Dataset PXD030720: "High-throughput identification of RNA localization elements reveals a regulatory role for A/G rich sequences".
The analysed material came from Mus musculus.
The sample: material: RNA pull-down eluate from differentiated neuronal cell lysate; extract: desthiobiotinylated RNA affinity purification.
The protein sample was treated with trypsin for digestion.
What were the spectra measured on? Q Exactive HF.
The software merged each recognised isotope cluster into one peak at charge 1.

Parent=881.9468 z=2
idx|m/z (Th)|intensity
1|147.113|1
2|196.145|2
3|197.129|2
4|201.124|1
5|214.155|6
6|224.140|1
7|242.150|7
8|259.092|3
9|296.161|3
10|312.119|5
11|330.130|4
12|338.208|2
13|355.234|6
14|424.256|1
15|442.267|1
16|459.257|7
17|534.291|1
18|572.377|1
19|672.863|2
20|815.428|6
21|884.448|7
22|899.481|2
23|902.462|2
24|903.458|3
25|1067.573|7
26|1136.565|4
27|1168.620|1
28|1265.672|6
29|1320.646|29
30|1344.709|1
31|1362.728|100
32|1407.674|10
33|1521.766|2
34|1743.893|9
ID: EEAAPPTPAPDDLAQLK
Conf.: very strong
Chemical formula: C77H123N19O28 | Explained intensity: 62% | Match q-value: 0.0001 | Protein: Protein LYRIC (Mtdh, Q80WJ7) | Location: 90-106 | Measured neutral mass: 1761.879 Da | Order not shown by the fragments: P8-A9, P10-D12, L13-L16
Peaks accounted for: y_1 = 147.113 | y_5 = 572.377 | y_8 = 899.481 | y_10 = 1067.573 | y_10 2+ = 534.291 | y_11 = 1168.620 | y_12 = 1265.672 | y_13 = 1362.728 | b_2 = 259.092 | b_3 = 330.130 | y_4-NH3 = 442.267 | y_13-H2O = 1344.709 | y_13-H2O 2+ = 672.863 | b_3-H2O = 312.119 | int QL-CO = 214.155 | int QL = 242.150 | int PPT = 296.161